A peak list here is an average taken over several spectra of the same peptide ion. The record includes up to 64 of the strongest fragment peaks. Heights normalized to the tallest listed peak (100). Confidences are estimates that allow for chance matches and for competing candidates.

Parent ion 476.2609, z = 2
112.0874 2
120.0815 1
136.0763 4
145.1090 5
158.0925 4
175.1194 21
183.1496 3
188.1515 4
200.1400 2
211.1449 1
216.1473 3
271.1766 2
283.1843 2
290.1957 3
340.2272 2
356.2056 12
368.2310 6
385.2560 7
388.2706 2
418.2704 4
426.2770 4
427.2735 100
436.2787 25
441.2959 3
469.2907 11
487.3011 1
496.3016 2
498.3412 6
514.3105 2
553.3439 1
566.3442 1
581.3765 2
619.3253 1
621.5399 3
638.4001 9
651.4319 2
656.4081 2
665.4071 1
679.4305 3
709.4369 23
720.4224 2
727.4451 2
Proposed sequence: [iTRAQ4plex]-AGT[Phospho]LPLR (0.99)
Monoisotopic mass: 950.5072 Da
Explained intensity: 69%
Bond coverage: 4 of 6
Ion assignments: 112.09 (imm(R-NH3)); 145.11 (cleaved tag); 158.09 (y1-NH3); 175.12 (y1); 183.15 (internal-LP-CO); 188.15 (a1); 211.14 (internal-LP); 216.15 (b1); 271.18 (y2-NH3); 356.21 (b3-H3PO4); 368.23 (y3-NH3); 385.26 (y3); 427.27 (precursor-H3PO4++); 469.29 (b4-H3PO4); 498.34 (y4); 566.34 (b5-H3PO4); 581.38 (y5-H3PO4); 638.40 (y6-H3PO4); 679.43 (b6-H3PO4)

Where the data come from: The biological source of the sample is Mus musculus. Fragmentation method: HCD.